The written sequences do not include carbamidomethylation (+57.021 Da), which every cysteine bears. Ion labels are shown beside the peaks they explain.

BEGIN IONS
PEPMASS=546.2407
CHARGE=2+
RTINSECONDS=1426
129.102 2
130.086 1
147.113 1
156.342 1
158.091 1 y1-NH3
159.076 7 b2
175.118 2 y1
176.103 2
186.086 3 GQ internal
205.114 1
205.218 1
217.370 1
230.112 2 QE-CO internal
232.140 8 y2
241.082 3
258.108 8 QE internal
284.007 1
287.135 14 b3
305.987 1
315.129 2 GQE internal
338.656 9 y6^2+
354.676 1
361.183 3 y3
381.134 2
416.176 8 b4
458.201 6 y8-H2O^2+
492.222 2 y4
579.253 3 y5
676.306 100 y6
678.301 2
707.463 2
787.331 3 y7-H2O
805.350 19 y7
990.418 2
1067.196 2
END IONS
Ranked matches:
* TGQEPSMEGR (confidence 99%)
PTMs: none

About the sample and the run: Derived from Homo sapiens. Spectra were acquired by HCD fragmentation.